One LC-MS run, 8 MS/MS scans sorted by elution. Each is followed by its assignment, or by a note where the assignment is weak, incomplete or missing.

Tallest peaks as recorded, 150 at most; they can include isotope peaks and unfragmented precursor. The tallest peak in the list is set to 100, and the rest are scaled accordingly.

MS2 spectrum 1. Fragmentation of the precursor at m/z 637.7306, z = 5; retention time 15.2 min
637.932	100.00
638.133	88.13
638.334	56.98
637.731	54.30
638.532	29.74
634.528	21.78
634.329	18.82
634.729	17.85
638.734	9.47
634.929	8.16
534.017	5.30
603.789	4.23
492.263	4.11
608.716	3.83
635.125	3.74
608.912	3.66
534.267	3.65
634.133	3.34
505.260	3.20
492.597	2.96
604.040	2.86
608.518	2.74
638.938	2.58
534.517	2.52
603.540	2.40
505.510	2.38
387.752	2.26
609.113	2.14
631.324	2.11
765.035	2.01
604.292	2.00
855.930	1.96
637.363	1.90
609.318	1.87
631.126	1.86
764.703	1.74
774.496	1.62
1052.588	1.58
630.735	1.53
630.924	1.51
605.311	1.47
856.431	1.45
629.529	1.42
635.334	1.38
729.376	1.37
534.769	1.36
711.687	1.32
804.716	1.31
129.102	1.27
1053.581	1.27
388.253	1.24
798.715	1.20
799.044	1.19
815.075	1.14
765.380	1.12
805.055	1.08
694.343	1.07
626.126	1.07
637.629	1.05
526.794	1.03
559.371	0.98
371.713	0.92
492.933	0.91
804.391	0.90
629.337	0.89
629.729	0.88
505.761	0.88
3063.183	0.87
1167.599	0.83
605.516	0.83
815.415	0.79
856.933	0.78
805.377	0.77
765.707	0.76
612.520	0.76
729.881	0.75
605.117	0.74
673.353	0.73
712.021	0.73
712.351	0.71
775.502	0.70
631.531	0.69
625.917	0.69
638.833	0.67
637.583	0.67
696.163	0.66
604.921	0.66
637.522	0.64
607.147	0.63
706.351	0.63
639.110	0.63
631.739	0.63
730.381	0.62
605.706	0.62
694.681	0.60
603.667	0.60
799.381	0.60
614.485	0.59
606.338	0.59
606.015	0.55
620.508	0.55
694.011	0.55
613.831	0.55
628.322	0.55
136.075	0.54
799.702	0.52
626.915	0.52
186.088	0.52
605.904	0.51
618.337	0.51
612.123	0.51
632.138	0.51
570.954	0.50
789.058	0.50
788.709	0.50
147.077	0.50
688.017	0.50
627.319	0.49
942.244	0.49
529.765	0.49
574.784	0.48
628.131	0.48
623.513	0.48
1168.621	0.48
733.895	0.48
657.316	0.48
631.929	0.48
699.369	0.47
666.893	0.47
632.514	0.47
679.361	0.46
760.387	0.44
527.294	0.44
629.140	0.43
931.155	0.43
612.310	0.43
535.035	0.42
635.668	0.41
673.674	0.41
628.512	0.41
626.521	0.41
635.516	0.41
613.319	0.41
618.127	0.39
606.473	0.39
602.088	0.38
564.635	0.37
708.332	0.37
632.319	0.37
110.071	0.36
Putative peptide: no reliable match
Observed mass: 3183.617 Da

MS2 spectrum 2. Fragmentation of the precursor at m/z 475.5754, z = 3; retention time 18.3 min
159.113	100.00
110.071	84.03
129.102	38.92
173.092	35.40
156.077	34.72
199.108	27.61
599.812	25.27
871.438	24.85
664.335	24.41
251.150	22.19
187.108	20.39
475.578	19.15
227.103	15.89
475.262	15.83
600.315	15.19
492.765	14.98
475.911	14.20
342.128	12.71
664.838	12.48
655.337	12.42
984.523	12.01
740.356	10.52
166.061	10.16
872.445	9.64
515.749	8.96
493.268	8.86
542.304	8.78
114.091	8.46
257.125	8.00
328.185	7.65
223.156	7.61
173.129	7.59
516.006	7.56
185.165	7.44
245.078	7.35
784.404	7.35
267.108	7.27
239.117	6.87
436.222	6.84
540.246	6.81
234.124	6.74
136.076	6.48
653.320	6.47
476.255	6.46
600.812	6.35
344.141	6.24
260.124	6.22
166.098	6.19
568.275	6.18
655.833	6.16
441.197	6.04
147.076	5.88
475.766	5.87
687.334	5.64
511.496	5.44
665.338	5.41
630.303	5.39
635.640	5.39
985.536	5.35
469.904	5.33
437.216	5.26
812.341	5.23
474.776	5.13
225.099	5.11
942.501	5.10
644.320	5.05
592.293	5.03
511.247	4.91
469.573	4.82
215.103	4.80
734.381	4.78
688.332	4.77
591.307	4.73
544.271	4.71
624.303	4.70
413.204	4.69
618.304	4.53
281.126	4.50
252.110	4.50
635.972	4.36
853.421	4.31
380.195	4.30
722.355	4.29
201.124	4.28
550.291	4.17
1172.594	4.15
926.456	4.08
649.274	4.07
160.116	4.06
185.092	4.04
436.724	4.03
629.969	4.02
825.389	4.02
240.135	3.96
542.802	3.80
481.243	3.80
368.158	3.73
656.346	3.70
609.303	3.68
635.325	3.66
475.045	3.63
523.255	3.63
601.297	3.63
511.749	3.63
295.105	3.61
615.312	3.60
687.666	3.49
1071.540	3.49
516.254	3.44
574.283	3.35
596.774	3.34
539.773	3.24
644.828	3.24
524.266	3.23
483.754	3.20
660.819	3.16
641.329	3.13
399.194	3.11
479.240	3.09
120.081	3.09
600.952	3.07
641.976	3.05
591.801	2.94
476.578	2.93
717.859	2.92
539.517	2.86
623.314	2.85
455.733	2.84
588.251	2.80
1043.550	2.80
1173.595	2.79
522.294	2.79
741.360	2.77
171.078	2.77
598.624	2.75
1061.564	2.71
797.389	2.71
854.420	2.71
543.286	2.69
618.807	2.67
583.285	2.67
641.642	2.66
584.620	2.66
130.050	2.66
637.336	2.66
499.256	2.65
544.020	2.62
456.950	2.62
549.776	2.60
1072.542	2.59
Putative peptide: PEDVISEGRGKTH, secure, 99%
Precursor mass error: -0.8 ppm
Bond coverage: 9 of 12
Observed mass: 1423.704 Da
Order taken from the database: G8-K11
Labelled peaks:
- 110.071: immonium H
- 156.077: y1
- 199.108: a2
- 227.103: b2
- 239.117: y2-H2O
- 257.125: y2
- 328.185: y6²⁺
- 342.128: b3
- 413.204: a4
- 436.222: y8²⁺
- 436.724: y8²⁺ 13C
- 441.197: b4
- 469.573: prec-H2O³⁺
- 469.904: prec-NH3³⁺
- 475.578: prec³⁺
- 475.911: prec³⁺ 13C
- 483.754: y9-H2O²⁺
- 492.765: y9²⁺
- 493.268: y9²⁺ 13C
- 542.304: y10²⁺
- 542.802: y10²⁺ 13C
- 599.812: y11²⁺
- 600.315: y11²⁺ 13C
- 600.812: y11²⁺ 13C2
- 635.325: b12²⁺
- 664.335: y12²⁺
- 664.838: y12²⁺ 13C
- 665.338: y12²⁺ 13C2
- 784.404: y7
- 853.421: y8-H2O
- 854.420: y8-H2O 13C
- 871.438: y8
- 872.445: y8 13C
- 984.523: y9
- 985.536: y9 13C

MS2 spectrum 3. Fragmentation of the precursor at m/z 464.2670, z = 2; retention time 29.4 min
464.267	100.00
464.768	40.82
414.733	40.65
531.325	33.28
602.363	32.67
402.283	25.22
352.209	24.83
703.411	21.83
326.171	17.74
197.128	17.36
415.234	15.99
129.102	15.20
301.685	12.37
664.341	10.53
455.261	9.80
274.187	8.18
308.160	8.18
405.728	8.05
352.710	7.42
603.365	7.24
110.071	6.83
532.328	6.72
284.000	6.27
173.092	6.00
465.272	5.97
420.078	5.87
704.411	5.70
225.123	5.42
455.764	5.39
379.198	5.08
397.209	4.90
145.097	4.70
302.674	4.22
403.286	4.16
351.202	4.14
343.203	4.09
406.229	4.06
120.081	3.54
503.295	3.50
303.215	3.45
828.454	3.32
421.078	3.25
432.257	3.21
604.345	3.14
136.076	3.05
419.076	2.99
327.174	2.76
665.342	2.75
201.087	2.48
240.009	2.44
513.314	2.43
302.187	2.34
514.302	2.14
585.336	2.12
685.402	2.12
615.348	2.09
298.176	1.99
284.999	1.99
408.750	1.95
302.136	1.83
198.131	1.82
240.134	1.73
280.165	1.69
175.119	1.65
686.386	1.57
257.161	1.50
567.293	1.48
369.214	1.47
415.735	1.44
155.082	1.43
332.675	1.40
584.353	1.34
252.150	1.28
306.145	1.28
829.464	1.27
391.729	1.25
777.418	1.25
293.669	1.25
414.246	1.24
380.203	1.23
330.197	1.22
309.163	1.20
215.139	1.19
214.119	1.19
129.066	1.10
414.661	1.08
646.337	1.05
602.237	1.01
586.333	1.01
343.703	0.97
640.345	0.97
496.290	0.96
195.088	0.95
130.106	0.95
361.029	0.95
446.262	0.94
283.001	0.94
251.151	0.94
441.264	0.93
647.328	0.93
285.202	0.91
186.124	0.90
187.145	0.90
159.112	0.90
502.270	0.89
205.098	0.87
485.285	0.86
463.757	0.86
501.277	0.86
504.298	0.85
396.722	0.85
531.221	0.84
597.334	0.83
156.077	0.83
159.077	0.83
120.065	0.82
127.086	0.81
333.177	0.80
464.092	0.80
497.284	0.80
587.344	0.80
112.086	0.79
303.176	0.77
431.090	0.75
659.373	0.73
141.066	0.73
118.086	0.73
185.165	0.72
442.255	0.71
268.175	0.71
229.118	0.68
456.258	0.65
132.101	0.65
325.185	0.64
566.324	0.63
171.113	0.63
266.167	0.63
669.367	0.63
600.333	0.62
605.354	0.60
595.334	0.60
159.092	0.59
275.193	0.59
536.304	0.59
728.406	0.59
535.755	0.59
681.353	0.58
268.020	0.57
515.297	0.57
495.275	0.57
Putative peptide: [Gln->pyro-Glu]-QLTAEKRV, secure, 98%
Precursor mass error: +1.0 ppm
Bond coverage: 7 of 7
Observed mass: 926.519 Da
Order taken from the database: none
Labelled peaks:
- 112.086: immonium R-NH3
- 118.086: y1
- 145.097: int TA-CO
- 155.082: int TA-H2O
- 173.092: int TA
- 187.145: int LT-CO
- 197.128: a2
- 198.131: a2 13C
- 201.087: int AE
- 215.139: int LT
- 225.123: b2
- 257.161: y2-NH3
- 266.167: y4²⁺
- 274.187: y2
- 275.193: y2 13C
- 285.202: int KR
- 298.176: a3
- 301.685: y5²⁺
- 302.136: int TAE
- 302.187: y5²⁺ 13C
- 308.160: b3-H2O
- 309.163: b3-H2O 13C
- 326.171: b3
- 327.174: b3 13C
- 343.203: y6-H2O²⁺
- 343.703: y6-H2O²⁺ 13C
- 352.209: y6²⁺
- 352.710: y6²⁺ 13C
- 369.214: a4
- 379.198: b4-H2O
- 380.203: b4-H2O 13C
- 396.722: b7-H2O²⁺
- 397.209: b4
- 402.283: y3
- 403.286: y3 13C
- 405.728: b7²⁺
- 406.229: b7²⁺ 13C
- 408.750: y7²⁺
- 414.246: int EKR
- 455.261: prec-H2O²⁺
- 455.764: prec-H2O²⁺ 13C
- 464.267: prec²⁺
- 464.768: prec²⁺ 13C
- 465.272: prec²⁺ 13C2
- 485.285: int AEKR
- 513.314: y4-H2O
- 514.302: y4-NH3
- 531.325: y4
- 532.328: y4 13C
- 584.353: y5-H2O
- 585.336: y5-NH3
- 602.363: y5
- 603.365: y5 13C
- 685.402: y6-H2O
- 686.386: y6-NH3
- 703.411: y6
- 704.411: y6 13C

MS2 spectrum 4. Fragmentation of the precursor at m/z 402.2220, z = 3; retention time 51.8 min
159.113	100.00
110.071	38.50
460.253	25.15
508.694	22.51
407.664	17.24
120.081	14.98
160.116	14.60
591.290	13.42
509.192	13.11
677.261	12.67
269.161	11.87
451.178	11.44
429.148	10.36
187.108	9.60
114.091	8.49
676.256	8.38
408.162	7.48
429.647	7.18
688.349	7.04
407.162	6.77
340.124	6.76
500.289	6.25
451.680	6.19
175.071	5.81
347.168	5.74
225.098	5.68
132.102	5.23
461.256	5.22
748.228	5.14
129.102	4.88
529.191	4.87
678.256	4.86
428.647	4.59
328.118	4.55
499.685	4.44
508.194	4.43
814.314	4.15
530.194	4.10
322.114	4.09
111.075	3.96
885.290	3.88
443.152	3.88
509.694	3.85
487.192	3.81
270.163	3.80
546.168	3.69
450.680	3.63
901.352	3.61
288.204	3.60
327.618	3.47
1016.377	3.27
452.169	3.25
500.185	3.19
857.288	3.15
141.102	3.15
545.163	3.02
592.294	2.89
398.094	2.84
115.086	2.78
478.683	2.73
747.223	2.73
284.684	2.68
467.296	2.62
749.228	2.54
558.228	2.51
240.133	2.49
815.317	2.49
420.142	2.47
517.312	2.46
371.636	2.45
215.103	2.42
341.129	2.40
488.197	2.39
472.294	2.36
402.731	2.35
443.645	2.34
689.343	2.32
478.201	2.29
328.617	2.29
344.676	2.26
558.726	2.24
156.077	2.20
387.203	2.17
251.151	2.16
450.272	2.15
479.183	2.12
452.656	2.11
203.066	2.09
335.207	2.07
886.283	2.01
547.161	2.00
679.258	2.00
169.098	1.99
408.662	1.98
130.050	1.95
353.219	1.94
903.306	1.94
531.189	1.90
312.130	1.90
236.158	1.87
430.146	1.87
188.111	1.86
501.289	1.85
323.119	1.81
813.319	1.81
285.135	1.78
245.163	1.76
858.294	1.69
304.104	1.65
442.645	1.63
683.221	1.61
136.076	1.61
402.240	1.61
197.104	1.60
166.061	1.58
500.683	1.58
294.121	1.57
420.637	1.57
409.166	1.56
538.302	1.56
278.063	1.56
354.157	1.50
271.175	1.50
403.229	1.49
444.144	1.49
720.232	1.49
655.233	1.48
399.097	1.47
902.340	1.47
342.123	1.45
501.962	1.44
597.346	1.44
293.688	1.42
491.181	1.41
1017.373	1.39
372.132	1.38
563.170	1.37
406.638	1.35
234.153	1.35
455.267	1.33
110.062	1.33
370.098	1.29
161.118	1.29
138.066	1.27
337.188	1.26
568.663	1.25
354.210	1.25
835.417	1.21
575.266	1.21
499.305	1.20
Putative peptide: QKIFPMGDRL, probable, 95%
Precursor mass error: +0.6 ppm
Bond coverage: 6 of 9
Observed mass: 1203.644 Da
Order taken from the database: Q1-I3, G7-D8
Labelled peaks:
- 114.091: y1-H2O
- 120.081: b2-H2O²⁺
- 132.102: y1
- 240.133: b2-NH3
- 271.175: y2-NH3
- 288.204: y2
- 344.676: y6²⁺
- 353.219: b3-NH3
- 460.253: y4
- 461.256: y4 13C
- 499.305: b4-H2O
- 500.289: b4-NH3
- 501.289: b4-NH3 13C
- 517.312: b4
- 591.290: y5
- 592.294: y5 13C
- 597.346: b5-NH3
- 688.349: y6
- 835.417: y7

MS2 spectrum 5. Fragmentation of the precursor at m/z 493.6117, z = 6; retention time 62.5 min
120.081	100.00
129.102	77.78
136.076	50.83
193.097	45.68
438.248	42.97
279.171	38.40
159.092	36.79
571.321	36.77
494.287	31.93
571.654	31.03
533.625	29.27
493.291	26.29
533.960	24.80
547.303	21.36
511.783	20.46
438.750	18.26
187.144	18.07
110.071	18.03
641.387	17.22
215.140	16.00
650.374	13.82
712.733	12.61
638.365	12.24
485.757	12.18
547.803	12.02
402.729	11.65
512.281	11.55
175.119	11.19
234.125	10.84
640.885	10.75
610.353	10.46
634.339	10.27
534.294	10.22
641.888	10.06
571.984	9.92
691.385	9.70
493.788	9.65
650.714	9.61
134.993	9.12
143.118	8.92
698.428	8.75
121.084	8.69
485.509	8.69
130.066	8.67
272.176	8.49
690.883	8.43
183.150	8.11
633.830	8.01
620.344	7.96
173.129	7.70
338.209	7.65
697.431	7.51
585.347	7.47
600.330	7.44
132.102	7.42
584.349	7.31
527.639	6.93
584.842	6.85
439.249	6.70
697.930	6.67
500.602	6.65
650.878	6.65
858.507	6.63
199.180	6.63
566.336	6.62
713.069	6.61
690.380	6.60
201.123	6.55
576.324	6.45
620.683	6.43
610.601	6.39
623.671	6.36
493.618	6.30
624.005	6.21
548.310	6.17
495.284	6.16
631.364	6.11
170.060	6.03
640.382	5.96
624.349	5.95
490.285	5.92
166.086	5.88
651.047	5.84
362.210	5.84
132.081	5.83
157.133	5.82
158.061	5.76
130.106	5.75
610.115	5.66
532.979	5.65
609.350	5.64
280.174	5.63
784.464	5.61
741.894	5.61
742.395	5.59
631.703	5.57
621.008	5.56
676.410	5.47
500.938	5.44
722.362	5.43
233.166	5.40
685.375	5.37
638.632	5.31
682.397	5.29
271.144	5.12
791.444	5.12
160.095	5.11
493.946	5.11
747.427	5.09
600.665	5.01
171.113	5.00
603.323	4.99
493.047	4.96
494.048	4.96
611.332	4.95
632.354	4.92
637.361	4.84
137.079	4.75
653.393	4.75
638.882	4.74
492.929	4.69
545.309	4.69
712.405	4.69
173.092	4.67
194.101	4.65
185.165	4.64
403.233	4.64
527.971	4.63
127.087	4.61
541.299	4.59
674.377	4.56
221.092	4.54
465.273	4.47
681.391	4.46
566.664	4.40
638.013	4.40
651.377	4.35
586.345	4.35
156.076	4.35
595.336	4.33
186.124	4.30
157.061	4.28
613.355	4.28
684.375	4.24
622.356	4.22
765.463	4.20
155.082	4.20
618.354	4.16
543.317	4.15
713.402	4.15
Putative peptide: GYWLSEKKIKKLNFQAFAELCRKR, probable, 90%
Precursor mass error: -0.1 ppm
Bond coverage: 9 of 23
Observed mass: 2955.627 Da
Order taken from the database: G1-Y2, W3-L12, N13-F14, L20-K23
Labelled peaks:
- 120.081: immonium F
- 121.084: immonium F 13C
- 136.076: immonium Y
- 137.079: immonium Y 13C
- 159.092: immonium W
- 160.095: immonium W 13C
- 175.119: y1
- 193.097: a2
- 194.101: a2 13C
- 221.092: b2
- 338.209: y5²⁺
- 402.729: y6²⁺
- 403.233: y6²⁺ 13C
- 438.248: y7²⁺
- 438.750: y7²⁺ 13C
- 439.249: y7²⁺ 13C2
- 511.783: y8²⁺
- 512.281: y8²⁺ 13C
- 547.303: y9²⁺
- 547.803: y9²⁺ 13C
- 548.310: y9²⁺ 13C2
- 611.332: y10²⁺
- 741.894: y12²⁺
- 742.395: y12²⁺ 13C

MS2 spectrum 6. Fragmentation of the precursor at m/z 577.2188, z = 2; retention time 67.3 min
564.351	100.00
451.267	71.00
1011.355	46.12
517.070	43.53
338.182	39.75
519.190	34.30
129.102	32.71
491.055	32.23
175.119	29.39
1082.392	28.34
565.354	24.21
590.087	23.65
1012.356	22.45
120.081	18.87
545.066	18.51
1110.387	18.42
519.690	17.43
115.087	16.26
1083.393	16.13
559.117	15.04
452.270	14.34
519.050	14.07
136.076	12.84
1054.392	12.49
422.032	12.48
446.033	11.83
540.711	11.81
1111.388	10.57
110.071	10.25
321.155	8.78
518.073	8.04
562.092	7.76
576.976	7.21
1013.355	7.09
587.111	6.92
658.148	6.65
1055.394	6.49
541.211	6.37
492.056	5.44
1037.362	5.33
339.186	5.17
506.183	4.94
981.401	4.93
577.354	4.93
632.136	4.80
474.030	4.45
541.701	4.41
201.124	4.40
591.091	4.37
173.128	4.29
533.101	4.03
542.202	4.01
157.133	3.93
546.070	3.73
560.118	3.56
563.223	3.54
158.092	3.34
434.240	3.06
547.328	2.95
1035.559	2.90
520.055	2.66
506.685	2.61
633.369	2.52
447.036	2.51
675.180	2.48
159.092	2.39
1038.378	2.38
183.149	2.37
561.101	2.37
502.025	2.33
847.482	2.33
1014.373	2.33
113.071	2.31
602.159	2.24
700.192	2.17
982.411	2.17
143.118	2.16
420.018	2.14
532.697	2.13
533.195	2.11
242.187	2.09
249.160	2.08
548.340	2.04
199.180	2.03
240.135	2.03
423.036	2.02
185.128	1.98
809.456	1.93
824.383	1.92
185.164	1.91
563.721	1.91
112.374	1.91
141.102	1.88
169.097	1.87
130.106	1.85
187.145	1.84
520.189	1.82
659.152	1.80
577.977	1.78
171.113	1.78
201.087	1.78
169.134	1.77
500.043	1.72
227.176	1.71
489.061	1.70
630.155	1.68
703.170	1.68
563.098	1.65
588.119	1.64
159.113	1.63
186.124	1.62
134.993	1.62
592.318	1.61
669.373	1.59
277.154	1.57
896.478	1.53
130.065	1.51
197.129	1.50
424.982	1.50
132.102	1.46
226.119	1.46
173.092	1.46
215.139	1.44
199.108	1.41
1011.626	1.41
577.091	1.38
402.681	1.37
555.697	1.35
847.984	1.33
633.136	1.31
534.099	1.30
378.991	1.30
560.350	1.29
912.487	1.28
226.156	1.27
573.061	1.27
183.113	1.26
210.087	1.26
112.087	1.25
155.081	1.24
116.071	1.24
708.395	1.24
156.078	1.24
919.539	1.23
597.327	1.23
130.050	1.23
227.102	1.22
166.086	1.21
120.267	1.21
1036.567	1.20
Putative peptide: unknown
Observed mass: 1152.423 Da

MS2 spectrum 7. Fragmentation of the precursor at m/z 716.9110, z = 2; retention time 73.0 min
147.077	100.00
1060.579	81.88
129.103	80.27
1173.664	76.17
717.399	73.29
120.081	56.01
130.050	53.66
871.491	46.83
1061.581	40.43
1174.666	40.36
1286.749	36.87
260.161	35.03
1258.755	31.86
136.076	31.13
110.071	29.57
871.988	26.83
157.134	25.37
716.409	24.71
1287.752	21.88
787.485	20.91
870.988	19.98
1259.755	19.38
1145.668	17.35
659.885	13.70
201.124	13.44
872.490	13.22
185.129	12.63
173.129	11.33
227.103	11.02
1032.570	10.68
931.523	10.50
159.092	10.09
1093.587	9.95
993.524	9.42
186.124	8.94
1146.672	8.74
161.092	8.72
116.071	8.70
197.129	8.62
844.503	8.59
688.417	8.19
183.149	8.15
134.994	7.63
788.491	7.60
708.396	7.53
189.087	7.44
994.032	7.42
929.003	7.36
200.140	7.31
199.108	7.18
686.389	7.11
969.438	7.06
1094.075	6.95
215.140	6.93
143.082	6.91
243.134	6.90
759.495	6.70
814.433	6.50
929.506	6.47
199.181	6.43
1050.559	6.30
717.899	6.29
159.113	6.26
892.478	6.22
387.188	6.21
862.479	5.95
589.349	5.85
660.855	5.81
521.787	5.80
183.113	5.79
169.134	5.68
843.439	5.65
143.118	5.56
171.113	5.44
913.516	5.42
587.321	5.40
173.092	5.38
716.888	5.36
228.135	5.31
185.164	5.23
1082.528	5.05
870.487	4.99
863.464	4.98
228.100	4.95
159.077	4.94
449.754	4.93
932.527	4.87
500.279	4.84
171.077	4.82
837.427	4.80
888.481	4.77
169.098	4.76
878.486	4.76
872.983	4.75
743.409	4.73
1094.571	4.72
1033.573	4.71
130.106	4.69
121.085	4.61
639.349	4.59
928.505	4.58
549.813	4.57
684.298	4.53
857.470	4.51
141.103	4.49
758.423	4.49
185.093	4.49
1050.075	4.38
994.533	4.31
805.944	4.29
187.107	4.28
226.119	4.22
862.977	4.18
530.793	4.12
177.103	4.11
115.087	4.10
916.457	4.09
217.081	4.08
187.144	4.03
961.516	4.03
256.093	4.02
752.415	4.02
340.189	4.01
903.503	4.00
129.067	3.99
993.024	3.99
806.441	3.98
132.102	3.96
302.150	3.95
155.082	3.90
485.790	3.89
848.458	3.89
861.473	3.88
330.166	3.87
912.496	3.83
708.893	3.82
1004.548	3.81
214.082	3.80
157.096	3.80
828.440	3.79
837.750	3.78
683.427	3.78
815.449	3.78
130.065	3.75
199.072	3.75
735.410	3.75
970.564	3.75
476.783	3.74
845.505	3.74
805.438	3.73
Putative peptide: ATFLRVVGSELIQ, secure, 99%
Precursor mass error: -0.8 ppm
Bond coverage: 8 of 12
Observed mass: 1431.807 Da
Order taken from the database: A1-T2, F3-R5, S9-E10
Labelled peaks:
- 120.081: immonium F
- 121.085: immonium F 13C
- 129.067: y1-H2O
- 129.103: int VG-CO
- 130.050: y1-NH3
- 130.106: int VG-CO 13C
- 147.077: y1
- 155.082: b2-H2O
- 157.096: int VG
- 173.092: b2
- 189.087: int SE-CO
- 199.072: int SE-H2O
- 217.081: int SE
- 243.134: y2-NH3
- 260.161: y2
- 302.150: b3-H2O
- 330.166: int SEL
- 387.188: int GSEL
- 521.787: b10-H2O²⁺
- 530.793: b10²⁺
- 589.349: b5
- 688.417: b6
- 708.396: prec-NH3²⁺
- 708.893: prec-NH3²⁺ 13C
- 787.485: b7
- 788.491: b7 13C
- 844.503: b8
- 845.505: b8 13C
- 1060.579: b10
- 1061.581: b10 13C
- 1145.668: a11
- 1146.672: a11 13C
- 1173.664: b11
- 1174.666: b11 13C
- 1258.755: a12
- 1259.755: a12 13C
- 1286.749: b12
- 1287.752: b12 13C

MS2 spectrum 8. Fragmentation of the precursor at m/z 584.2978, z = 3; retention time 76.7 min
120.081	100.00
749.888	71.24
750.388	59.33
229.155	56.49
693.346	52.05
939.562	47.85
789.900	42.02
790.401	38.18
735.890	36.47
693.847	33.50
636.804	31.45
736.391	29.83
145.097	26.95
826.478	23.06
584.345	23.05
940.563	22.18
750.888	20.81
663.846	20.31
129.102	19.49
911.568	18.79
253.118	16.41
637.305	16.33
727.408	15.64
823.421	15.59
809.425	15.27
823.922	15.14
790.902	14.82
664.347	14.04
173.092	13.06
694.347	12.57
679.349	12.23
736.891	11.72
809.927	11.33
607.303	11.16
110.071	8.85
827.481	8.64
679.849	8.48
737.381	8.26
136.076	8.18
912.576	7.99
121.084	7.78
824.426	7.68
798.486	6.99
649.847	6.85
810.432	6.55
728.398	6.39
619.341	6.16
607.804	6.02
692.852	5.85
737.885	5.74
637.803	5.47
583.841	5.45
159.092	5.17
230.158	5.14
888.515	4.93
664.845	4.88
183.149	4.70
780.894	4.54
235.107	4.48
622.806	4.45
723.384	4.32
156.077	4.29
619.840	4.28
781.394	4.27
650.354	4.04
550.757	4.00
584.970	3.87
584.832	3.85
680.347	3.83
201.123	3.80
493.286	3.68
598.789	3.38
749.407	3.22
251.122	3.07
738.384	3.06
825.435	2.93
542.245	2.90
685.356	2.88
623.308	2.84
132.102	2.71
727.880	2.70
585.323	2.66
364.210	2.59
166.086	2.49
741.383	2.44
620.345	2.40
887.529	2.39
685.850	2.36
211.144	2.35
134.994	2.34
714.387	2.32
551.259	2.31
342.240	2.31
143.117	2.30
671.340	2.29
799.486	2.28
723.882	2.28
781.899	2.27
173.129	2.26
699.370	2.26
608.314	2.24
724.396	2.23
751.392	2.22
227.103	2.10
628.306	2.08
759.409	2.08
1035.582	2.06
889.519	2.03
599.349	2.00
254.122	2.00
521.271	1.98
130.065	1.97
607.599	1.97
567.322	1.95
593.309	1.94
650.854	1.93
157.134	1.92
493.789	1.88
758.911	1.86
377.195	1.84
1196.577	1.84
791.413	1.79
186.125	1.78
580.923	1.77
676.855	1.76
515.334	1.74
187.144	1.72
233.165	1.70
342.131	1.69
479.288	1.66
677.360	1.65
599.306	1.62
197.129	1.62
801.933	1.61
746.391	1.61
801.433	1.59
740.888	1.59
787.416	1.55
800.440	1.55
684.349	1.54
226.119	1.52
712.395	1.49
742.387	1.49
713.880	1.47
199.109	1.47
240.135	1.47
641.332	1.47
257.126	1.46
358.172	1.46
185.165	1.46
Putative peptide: TAPEDTRRICELLFS, secure, 98%
Precursor mass error: -0.2 ppm
Bond coverage: 7 of 14
Observed mass: 1749.872 Da
Order taken from the database: T1-A2, P3-E4, T6-E11
Labelled peaks:
- 120.081: immonium F
- 121.084: immonium F 13C
- 145.097: a2
- 173.092: b2
- 199.109: int PE-CO
- 227.103: int PE
- 235.107: y2-H2O
- 253.118: y2
- 254.122: y2 13C
- 342.131: int PED
- 479.288: y4
- 619.341: y10²⁺
- 619.840: y10²⁺ 13C
- 620.345: y10²⁺ 13C2
- 636.804: b11²⁺
- 637.305: b11²⁺ 13C
- 637.803: b11²⁺ 13C2
- 676.855: y11²⁺
- 677.360: y11²⁺ 13C
- 693.346: b12²⁺
- 693.847: b12²⁺ 13C
- 694.347: b12²⁺ 13C2
- 740.888: b13-H2O²⁺
- 749.888: b13²⁺
- 750.388: b13²⁺ 13C
- 750.888: b13²⁺ 13C2
- 751.392: b13²⁺ 13C3
- 780.894: y13-H2O²⁺
- 781.394: y13-H2O²⁺ 13C
- 781.899: y13-H2O²⁺ 13C2
- 789.900: y13²⁺
- 790.401: y13²⁺ 13C
- 790.902: y13²⁺ 13C2
- 823.421: b14²⁺
- 823.922: b14²⁺ 13C
- 824.426: b14²⁺ 13C2

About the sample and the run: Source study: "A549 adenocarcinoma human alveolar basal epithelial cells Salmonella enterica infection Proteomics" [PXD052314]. The study's record names Escherichia coli and Homo sapiens. The experiment did not involve protease digestion of the sample. Spectra were recorded on Orbitrap Exploris 480 using HCD fragmentation.